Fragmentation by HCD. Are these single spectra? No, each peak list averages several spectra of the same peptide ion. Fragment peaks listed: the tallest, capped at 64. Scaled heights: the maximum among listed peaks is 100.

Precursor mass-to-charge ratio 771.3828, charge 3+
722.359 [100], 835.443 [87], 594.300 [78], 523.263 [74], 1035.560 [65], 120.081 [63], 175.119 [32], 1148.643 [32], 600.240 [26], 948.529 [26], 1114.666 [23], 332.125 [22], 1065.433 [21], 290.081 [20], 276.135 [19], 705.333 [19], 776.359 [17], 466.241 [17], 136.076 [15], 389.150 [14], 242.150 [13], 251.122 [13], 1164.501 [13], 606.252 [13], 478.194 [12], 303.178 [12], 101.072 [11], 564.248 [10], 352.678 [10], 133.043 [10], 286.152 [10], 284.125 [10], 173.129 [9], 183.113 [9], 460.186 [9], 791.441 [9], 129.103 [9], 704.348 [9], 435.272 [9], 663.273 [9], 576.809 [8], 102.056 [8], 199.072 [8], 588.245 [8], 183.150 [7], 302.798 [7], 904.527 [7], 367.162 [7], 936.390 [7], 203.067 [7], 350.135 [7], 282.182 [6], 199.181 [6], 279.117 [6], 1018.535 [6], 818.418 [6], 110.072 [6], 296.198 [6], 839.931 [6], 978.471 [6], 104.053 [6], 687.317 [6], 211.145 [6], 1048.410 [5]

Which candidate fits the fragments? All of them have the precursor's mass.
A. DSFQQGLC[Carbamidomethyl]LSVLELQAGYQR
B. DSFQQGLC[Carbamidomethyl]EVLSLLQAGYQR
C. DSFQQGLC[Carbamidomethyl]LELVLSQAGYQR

Answer B: DSFQQGLC[Carbamidomethyl]EVLSLLQAGYQR.

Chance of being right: 99%
Fragment assignments:
101.072	Q immonium
102.056	E immonium
120.081	F immonium
133.043	C(cam) immonium
136.076	Y immonium
175.119	y(1)
203.067	b(2)
242.150	internal LQ
276.135	internal FQ
286.152	y(2)-NH3
290.081	internal C[Carbamidomethyl]E
303.178	y(2)
332.125	b(3)-H2O
350.135	b(3)
389.150	internal C[Carbamidomethyl]EV
460.186	b(4)-H2O
466.241	y(3)
478.194	b(4)
523.263	y(4)
588.245	b(5)-H2O
594.300	y(5)
606.252	b(5)
663.273	b(6)
705.333	y(6)-NH3
722.359	y(6)
776.359	b(7)
818.418	y(7)-NH3
835.443	y(7)
936.390	b(8)
948.529	y(8)
1018.535	y(9)-NH3
1035.560	y(9)
1048.410	b(9)-NH3
1065.433	b(9)
1148.643	y(10)
1164.501	b(10)